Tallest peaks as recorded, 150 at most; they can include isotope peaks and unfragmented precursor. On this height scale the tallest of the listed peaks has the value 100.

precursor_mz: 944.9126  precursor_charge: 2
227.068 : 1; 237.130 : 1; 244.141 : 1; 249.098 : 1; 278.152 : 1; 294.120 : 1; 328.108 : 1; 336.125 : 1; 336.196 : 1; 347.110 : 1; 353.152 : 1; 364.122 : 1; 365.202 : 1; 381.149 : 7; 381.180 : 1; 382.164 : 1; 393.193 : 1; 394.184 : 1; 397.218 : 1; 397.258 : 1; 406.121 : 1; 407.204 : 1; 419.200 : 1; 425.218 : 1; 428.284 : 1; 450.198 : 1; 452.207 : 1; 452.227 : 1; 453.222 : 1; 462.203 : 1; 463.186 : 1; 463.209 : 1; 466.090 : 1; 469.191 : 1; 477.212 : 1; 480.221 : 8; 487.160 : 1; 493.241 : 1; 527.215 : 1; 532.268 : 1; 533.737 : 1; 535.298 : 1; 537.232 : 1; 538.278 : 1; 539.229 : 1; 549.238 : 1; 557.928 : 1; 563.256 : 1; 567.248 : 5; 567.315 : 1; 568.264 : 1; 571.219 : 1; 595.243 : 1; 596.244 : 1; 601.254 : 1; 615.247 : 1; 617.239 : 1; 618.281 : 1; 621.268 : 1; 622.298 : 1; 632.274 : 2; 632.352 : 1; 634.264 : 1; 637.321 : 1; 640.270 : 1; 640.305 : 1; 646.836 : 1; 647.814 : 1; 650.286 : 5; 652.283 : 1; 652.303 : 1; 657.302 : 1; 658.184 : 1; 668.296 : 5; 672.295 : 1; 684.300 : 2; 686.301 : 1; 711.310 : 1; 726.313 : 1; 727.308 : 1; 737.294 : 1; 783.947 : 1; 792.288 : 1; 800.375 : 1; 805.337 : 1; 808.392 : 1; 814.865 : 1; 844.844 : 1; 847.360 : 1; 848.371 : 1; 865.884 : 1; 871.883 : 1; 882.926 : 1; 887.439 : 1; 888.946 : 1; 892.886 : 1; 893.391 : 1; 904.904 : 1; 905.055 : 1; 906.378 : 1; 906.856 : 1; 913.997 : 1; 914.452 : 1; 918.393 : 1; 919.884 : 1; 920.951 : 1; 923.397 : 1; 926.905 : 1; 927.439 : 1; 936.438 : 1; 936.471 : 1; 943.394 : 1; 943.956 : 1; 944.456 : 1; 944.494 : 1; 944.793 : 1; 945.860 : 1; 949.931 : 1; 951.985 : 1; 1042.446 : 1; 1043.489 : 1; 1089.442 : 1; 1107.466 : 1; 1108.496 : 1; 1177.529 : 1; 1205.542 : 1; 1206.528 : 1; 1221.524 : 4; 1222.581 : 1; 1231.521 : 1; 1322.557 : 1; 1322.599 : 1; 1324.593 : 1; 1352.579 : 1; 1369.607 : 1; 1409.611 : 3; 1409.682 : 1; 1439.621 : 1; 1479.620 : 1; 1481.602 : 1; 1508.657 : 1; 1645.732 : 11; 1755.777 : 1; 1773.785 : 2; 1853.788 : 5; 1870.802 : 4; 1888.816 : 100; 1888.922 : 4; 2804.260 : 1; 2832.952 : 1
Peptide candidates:
  DQHVSTPNYYFSGDMK | 99%
Modified residues: none
Molecular formula: C83H117N21O28S
Precursor error: +0.5 ppm
Intensity explained: 76%
Bonds covered: 11 of 15
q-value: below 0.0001
Protein match: Complement factor H like 4 isoform X1 (cfhl4, A0A9R0ANA8)
Order not fixed by the main ion series: P7-Y9, G13-D14, M15-K16
Peaks accounted for:
b2-NH3: 227.068
y2: 278.152
a3: 353.152
b3-NH3: 364.122
b3: 381.149
y4: 450.198
a4: 452.227
b4-H2O: 462.203
b4-NH3: 463.186
b4: 480.221
y5: 537.232
b5-H2O: 549.238
b5: 567.248
a6: 640.305
b6-H2O: 650.286
b6: 668.296
y6: 684.300
b12-H2O²⁺: 711.310
y14-NH3²⁺: 814.865
y7: 847.360
y7 isotope: 848.371
b9: 1042.446
a10: 1177.529
b10: 1205.542
y10: 1221.524
y11: 1322.557
a11: 1324.593
b11: 1352.579
y12: 1409.611
b12: 1439.621
b13-NH3: 1479.620
y13: 1508.657
y14: 1645.732
y15-H2O: 1755.777
y15: 1773.785
p: 1888.816

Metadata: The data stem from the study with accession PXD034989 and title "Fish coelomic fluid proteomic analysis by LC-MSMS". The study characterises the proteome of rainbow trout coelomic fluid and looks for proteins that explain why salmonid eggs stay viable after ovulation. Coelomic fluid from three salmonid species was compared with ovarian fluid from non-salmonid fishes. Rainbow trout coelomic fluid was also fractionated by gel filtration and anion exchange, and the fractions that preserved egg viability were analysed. The digesting enzyme was trypsin. Mass spectrometer used: timsTOF Pro.